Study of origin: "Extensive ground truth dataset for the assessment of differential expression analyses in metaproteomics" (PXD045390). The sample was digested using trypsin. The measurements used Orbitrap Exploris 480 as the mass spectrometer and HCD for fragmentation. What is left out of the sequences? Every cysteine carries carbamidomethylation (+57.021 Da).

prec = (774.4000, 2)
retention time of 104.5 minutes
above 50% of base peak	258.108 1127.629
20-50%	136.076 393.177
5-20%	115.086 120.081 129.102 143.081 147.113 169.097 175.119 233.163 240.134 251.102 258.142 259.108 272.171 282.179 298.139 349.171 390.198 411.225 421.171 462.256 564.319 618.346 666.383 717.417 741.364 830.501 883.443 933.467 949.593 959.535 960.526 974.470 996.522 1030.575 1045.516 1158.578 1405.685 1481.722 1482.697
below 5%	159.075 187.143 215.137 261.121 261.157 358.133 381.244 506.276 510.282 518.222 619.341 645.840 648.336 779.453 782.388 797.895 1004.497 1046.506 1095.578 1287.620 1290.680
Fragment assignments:
- a2, 115.086
- y1-H2O, 129.102
- immonium Y, 136.076
- b2, 143.081
- y1, 147.113
- int PA, 169.097
- b3, 258.108
- int YP, 261.121
- int PAE, 298.139
- y3, 349.171
- a4, 393.177
- int PAEI, 411.225
- b4, 421.171
- y4, 462.256
- b5, 518.222
- y11^2, 564.319
- y6, 618.346
- y7, 717.417
- y8, 830.501
- y9, 959.535
- y10, 1030.575
- y11, 1127.629
- y12, 1290.680
Likeliest peptide: AADYPAEIVGVISDK (0.99)
Modified residues: none
Elemental formula: C69H110N16O24
Precursor error: -1.6 ppm
Intensity explained: 62%
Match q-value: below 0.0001
Order taken from the database: G10-V11, S13-D14